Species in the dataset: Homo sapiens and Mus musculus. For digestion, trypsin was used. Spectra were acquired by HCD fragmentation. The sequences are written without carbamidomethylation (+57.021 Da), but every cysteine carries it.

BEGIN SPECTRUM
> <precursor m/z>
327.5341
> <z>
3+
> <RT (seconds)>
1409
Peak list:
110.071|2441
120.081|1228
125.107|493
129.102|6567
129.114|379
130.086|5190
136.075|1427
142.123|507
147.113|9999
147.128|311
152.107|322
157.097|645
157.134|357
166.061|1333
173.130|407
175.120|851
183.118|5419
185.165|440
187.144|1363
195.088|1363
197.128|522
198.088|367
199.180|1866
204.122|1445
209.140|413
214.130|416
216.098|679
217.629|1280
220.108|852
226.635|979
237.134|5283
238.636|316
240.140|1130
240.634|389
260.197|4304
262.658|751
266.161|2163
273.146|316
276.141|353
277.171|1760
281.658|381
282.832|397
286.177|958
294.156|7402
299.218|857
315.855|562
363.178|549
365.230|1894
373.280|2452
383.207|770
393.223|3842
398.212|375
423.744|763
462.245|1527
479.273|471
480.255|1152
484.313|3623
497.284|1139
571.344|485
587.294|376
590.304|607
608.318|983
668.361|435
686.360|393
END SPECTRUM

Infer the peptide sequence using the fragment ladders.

For precursor m/z 327.5341 and charge 3+: neutral mass 979.580 Da.

y series, C-terminal end first, starting from the mass of water plus a proton (19.018):
y1 147.113: +128.095 = K
y2 260.197: +113.084 = L/I
y3 373.280: +113.083 = L/I
What is left from the last y ion to MH+: 607.31 = a gap (residues unknown)

With a proton (1.007) as the starting point, the b ladder from the N-terminus reads:
b2 237.134: +236.127 = tentatively H + V, order unknown
b3 294.156: +57.022 = G
b4 393.223: +99.067 = V
b5 480.255: +87.032 = S
b6 608.318: +128.063 = Q
Difference between MH+ less water and the last b ion: 354.26 = a gap (residues unknown)

What the steps support is [236.127]GVSQLLK; they leave the rest open. I and L are not distinguished.

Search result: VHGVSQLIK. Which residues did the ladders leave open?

236.127 = VH (calculated 236.127)
Calculated mass 979.581 Da; observed 979.580 Da.

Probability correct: 0.99
Annotated peaks:
m/z 110.071: imm(H)
m/z 129.102: y1-H2O
m/z 130.086: y1-NH3
m/z 147.113: y1
m/z 157.097: int GV
m/z 187.144: y3(2+)
m/z 195.088: int HG
m/z 198.088: int SQ-H2O
m/z 209.140: a2
m/z 216.098: int SQ
m/z 237.134: b2
m/z 240.634: b5(2+)
m/z 260.197: y2
m/z 266.161: a3
m/z 286.177: y5-NH3(2+)
m/z 294.156: b3
m/z 365.230: a4
m/z 373.280: y3
m/z 393.223: b4
m/z 462.245: b5-H2O
m/z 480.255: b5
m/z 484.313: y4-NH3
m/z 571.344: y5-NH3
m/z 590.304: b6-H2O
m/z 608.318: b6